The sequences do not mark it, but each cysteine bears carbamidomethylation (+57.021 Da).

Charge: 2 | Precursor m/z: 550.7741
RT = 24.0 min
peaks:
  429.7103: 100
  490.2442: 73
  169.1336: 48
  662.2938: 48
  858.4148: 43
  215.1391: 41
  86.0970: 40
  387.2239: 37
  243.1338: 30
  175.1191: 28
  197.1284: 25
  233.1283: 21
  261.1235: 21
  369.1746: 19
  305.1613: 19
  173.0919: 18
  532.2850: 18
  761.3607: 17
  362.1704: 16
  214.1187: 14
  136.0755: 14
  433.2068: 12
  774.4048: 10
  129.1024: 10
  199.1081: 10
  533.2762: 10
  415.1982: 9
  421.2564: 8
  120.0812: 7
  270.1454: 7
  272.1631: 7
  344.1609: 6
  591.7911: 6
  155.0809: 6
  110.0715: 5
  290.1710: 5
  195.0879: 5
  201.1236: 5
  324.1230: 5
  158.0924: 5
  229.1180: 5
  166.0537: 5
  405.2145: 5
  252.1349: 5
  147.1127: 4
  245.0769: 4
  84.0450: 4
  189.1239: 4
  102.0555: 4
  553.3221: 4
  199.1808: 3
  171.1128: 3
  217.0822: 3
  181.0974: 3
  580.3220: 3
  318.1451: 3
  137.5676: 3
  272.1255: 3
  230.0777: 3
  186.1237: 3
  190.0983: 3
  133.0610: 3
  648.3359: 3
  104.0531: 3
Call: IEPVGDPSMR
How sure: 0.99
Mods: none; Formula: C46H77N13O16S; Theoretical neutral mass: 1099.5332 Da; Precursor error: +0.4 ppm; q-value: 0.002; Protein match: Titin (PSYICH_LOCUS13344, A0A9P0D1M7); Neutral mass: 1099.534 Da; Order taken from the database: I1-E2, G5-D6, P7-M9
Explained peaks:
y1	175.1191
y4	490.2442
y6	662.2938
y7	761.3607
y8	858.4148
y8^2	429.7103
b2	243.1338
y1-NH3	158.0924
a2	215.1391
internal PV-CO	169.1336
internal PV	197.1284
internal VGD	272.1255
internal PVGD	369.1746
imm E-H2O	84.0450
imm L/I	86.0970
imm E	102.0555
imm M	104.0531

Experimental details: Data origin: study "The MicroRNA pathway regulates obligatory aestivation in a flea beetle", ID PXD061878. The sample comes from Psylliodes chrysocephalus. Recorded for this sample: material: whole body, adult females (pool of 4). The proteins were cleaved with trypsin. Tandem mass spectra were obtained on Q Exactive by means of HCD fragmentation.